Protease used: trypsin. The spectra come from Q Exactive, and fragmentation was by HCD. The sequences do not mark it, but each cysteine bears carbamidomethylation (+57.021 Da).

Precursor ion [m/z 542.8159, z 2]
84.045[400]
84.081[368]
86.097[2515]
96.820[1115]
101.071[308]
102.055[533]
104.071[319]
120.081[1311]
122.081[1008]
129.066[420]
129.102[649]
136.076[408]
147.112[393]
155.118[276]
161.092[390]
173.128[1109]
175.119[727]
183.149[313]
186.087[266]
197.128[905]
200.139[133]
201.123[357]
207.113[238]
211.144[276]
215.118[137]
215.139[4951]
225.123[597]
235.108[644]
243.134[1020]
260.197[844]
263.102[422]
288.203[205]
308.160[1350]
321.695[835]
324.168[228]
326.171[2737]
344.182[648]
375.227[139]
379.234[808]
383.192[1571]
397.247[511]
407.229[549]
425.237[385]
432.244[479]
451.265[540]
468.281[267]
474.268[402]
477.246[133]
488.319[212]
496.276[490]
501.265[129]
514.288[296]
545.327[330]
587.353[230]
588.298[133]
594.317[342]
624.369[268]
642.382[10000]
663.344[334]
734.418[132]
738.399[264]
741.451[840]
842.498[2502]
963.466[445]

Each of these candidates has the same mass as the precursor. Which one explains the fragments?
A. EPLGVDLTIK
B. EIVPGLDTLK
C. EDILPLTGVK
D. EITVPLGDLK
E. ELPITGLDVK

D - EITVPLGDLK. Counting the matched b and y ions gives 3 for A, 5 for B, 1 for C, 11 for D and 3 for E.

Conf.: very strong
Marked peaks: 84.045 [imm(E-H2O)] | 84.081 [imm(K-NH3)] | 86.097 [imm(L/I)] | 102.055 [a1] | 129.102 [y1-H2O] | 147.112 [y1] | 173.128 [internal TV-CO] | 183.149 [internal PL-CO] | 197.128 [internal VP] | 201.123 [internal TV] | 211.144 [internal PL] | 215.139 [a2] | 225.123 [b2-H2O] | 243.134 [b2] | 260.197 [y2] | 321.695 [y6++] | 326.171 [b3-H2O] | 344.182 [b3] | 375.227 [y3] | 383.192 [internal PLGD] | 425.237 [b4-H2O] | 432.244 [y4] | 496.276 [internal PLGDL] | 545.327 [y5] | 624.369 [y6-H2O] | 642.382 [y6] | 741.451 [y7] | 842.498 [y8]